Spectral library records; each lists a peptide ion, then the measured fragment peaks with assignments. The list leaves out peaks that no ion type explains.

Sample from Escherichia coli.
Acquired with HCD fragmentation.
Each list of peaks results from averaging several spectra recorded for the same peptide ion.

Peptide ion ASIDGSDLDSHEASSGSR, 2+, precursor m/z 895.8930
```text
mz:131.082 int:7 a2
mz:159.077 int:22 b2
mz:173.129 int:9 int. SI-CO
mz:175.119 int:23 y1
mz:201.124 int:7 int. SI
mz:254.150 int:32 b3-H2O
mz:319.173 int:16 y3
mz:375.115 int:14 int. DGSD
mz:387.188 int:18 b4
mz:406.205 int:27 y4
mz:493.237 int:48 y5
mz:513.230 int:5 b6-H2O
mz:564.274 int:69 y6
mz:573.263 int:11 y11++
mz:628.258 int:12 b7-H2O
mz:630.778 int:9 y12++
mz:646.269 int:15 b7
mz:674.293 int:12 y13++
mz:693.317 int:61 y7
mz:702.804 int:62 y14++
mz:760.316 int:42 y15++
mz:816.859 int:26 y16++
mz:830.376 int:49 y8
mz:856.367 int:6 b9-H2O
mz:860.375 int:15 y17++
mz:874.381 int:8 b9
mz:886.888 int:35 p-H2O++
mz:917.408 int:100 y9
mz:1032.435 int:88 y10
mz:1098.469 int:10 b11
mz:1145.519 int:48 y11
mz:1260.547 int:40 y12
mz:1298.551 int:9 b13
mz:1347.578 int:24 y13
mz:1404.600 int:46 y14
mz:1519.627 int:55 y15
```
Confidence: secure

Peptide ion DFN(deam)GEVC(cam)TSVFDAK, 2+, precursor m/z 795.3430
```text
mz:120.081 int:33 imm F
mz:129.102 int:79 y1-H2O
mz:130.086 int:9 y1-NH3
mz:133.043 int:7 imm C(cam)
mz:145.061 int:12 int. N(deam)G-CO
mz:147.113 int:18 y1
mz:173.056 int:10 int. N(deam)G
mz:187.108 int:12 int. SV
mz:201.123 int:24 y2-NH3
mz:218.150 int:26 y2
mz:229.118 int:11 int. EV
mz:235.108 int:100 a2
mz:302.098 int:40 int. N(deam)GE
mz:333.177 int:20 y3
mz:401.166 int:11 int. N(deam)GEV
mz:480.246 int:32 y4
mz:564.195 int:7 b5
mz:579.314 int:9 y5
mz:666.344 int:20 y6
mz:767.392 int:30 y7
mz:927.424 int:62 y8
mz:1026.491 int:34 y9
mz:1155.529 int:10 y10
mz:1212.551 int:10 y11
mz:1327.584 int:28 y12
```
Confidence: secure